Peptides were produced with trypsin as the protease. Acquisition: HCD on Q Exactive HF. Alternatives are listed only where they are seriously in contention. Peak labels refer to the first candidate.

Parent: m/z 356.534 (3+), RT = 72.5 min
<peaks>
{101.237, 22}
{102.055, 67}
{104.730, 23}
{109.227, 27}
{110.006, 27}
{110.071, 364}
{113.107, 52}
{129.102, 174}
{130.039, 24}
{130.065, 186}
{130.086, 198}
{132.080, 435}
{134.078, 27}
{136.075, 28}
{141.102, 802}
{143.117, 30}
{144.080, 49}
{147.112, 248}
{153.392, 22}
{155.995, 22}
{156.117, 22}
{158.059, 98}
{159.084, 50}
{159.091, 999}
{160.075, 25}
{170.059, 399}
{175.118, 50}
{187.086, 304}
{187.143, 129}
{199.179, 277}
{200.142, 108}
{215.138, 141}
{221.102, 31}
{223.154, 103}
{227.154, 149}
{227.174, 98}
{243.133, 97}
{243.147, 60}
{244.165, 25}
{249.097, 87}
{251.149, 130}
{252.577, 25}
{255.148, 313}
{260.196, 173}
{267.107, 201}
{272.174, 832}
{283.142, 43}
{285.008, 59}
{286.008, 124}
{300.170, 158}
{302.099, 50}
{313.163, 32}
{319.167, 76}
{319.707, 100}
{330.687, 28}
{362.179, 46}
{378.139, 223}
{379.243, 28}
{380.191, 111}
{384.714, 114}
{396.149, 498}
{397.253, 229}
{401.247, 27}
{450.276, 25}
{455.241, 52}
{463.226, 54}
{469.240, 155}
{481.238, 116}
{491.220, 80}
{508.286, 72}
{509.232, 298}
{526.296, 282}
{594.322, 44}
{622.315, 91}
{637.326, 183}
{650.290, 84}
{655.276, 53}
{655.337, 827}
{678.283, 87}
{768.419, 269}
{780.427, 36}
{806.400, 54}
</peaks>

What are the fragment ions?
147.112  y1 +K
260.196  y2 +I
397.253  y3 +H
526.296  y4 +E
655.337  y5 +E
768.419  y6 +I
384.714  y6^2+
300.170  b2 +LW
129.102  y1-H2O
130.086  y1-NH3
379.243  y3-H2O
508.286  y4-H2O
637.326  y5-H2O
319.167  y5-H2O^2+
469.240  y7-NH3^2+
272.174  a2
215.138  internal IE-CO
223.154  internal HI-CO
243.133  internal IE
249.097  internal EH-H2O
251.149  internal HI
267.107  internal EH
362.179  internal EHI-H2O
378.139  internal EEH-H2O
380.191  internal EHI
396.149  internal EEH
509.232  internal IEEH
102.055  immonium E
110.071  immonium H
159.091  immonium W

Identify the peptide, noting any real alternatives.
LWIEEHIK - high

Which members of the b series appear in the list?
b2.

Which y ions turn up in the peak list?
y1, y2, y3, y4, y5 and y6.

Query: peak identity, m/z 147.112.
m/z 147.112, ion y1, the last residue (K), charge 1+.

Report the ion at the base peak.
The signal at m/z 159.091 is annotated immonium W: the immonium ion of tryptophan.